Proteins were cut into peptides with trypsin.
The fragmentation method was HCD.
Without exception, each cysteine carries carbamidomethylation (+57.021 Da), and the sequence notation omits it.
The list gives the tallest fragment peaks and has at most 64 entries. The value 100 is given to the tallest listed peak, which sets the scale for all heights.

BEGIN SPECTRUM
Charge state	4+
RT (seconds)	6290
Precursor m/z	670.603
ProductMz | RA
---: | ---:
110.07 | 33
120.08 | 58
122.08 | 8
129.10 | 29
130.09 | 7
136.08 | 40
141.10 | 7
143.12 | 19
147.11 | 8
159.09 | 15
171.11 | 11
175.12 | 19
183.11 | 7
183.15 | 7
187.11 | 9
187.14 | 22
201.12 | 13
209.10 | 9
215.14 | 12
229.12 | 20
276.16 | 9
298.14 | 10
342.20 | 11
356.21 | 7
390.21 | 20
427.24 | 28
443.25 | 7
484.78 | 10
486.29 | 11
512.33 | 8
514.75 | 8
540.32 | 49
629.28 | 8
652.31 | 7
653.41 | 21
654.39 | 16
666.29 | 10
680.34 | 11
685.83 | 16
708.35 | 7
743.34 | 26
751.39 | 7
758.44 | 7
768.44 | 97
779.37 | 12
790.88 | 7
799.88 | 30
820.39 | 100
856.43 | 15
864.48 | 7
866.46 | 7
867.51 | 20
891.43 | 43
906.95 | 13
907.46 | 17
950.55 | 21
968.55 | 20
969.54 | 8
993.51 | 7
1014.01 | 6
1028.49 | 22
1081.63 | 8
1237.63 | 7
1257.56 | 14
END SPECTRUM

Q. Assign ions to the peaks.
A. y7 820.39 | b7 768.44 | F immonium 120.08 | b5 540.32 | y8 891.43 | H immonium 110.07 | y14(2+) 799.88 | b4 427.24 | y13(2+) 743.34 | y9 1028.49 | int TL-28 187.14 | b6 653.41 | b9-18 950.55 | y3 390.21 | b8 867.51 | int LD 229.12 | b9 968.55 | y1 175.12 | y16(2+) M+1 907.46 | y12(2+) 685.83 | y15(2+) 856.43 | y11 1257.56 | int VT 201.12 | y16(2+) 906.95 | int TL 215.14 | int LLD 342.20 | b9(2+) 484.78 | int HA 209.10 | a5 512.33 | y11(2+) 629.28 | y9(2+) 514.75 | b10 1081.63 | b3 356.21 | int TLLD 443.25 | int VT-18 183.11 | y14-18(2+) 790.88 | y5 652.31 | y18(2+) 1014.01

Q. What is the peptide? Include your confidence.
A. {"RAQALLDVTLLDINDHAPAFN(+0.98)QSR": 0.95}

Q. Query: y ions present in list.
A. y1, y3, y5, y7, y8, y9, y11, y12, y13, y14, y15, y16 and y18.